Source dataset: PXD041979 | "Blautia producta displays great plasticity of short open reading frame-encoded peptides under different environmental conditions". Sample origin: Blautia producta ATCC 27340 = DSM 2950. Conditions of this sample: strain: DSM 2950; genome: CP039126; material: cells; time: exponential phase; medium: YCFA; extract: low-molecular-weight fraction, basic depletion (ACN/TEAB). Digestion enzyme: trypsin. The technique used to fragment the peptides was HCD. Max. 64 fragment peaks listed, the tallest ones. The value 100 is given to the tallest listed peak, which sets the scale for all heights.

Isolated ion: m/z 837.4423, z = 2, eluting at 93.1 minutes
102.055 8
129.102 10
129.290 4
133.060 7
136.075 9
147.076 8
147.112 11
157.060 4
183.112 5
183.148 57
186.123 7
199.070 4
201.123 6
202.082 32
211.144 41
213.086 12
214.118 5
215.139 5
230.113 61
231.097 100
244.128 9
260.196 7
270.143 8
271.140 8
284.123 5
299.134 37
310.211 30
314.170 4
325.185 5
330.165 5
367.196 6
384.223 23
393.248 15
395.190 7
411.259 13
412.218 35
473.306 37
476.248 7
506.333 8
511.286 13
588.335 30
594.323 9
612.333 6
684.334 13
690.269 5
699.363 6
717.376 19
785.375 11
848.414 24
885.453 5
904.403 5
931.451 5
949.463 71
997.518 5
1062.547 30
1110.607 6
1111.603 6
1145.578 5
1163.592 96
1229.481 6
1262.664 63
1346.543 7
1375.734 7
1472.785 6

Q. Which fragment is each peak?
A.
mz,ion
102.055,Imm-E
129.102,y1-H2O
147.112,y1
183.112,internal-VT-H2O
183.148,internal-PI-CO
201.123,internal-VT
202.082,b2
211.144,internal-PI
214.118,internal-GGV
215.139,internal-TI
260.196,y2
271.140,a3
299.134,b3
310.211,internal-PIV
325.185,internal-NPI
384.223,a4
395.190,b4-NH3
411.259,internal-PIVT
412.218,b4
473.306,y5
511.286,b5
588.335,y6
594.323,b6-H2O
612.333,b6
699.363,y7-H2O
717.376,y7
848.414,y8
931.451,y9-H2O
949.463,y9
1062.547,y10
1145.578,y11-H2O
1163.592,y11
1262.664,y12
1375.734,y13
1472.785,y14

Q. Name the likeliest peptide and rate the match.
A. SNPIVTITMEDGGVIK (secure, 99%)

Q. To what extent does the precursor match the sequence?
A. The m/z should be 837.4426 in theory, so the error is -0.3 ppm.

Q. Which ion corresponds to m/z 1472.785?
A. m/z 1472.785 = y14; the last 14 residues (PIVTITMEDGGVIK), charge 1+.

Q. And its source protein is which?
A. Peptidyl-prolyl cis-trans isomerase (ppiB, A0A4P6M684), residues 2 to 17.